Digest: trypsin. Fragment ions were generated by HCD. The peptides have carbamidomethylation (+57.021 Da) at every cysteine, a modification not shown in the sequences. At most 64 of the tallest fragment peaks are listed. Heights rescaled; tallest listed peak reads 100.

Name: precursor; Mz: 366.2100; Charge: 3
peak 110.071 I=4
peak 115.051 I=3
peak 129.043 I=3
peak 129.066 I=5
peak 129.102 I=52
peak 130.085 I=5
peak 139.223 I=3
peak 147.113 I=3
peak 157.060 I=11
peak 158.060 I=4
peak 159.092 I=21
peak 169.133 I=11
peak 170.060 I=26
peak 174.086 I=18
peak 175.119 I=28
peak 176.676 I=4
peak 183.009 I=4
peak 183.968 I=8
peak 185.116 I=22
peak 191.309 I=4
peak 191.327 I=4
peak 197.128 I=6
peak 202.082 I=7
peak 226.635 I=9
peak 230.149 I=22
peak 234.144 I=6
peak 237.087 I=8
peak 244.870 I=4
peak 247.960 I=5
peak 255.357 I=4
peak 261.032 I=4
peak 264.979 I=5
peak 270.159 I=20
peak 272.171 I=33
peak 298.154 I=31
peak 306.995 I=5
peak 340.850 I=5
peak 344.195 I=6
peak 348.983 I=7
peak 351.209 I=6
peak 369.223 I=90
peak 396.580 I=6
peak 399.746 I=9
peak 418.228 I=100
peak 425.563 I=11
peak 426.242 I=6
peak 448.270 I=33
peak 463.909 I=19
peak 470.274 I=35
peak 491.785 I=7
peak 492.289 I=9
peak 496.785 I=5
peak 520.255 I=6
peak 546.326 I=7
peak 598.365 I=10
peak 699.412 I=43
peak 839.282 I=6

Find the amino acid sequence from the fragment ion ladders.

The precursor m/z of 366.2100 at charge 3+ translates to a neutral mass of 1095.608 Da.

y ladder (C-terminus first), start = water + proton (19.018):
y1 175.119: +156.101 = R
y2 272.171: +97.052 = P
y3 369.223: +97.052 = P
y4 470.274: +101.051 = T
y5 598.365: +128.091 = K
y6 699.412: +101.047 = T
Between the last y ion and the whole peptide (MH+): 397.20 = a gap, left open

Together the steps give [397.20]TKTPPR, with each open stretch written as its mass.

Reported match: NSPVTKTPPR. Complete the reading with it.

Gap 397.20 -> NSPV (397.196)
Peptide mass: 1095.604 Da (calculated).

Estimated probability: 90%
Explained peaks: 169.133 (internal PV-CO), 174.086 (a2), 175.119 (y1), 185.116 (y3^2), 197.128 (internal PV), 202.082 (b2), 226.635 (y4-H2O^2), 230.149 (internal TK), 272.171 (y2), 369.223 (y3), 399.746 (y7^2), 448.270 (y8^2), 470.274 (y4), 491.785 (y9^2), 598.365 (y5), 699.412 (y6)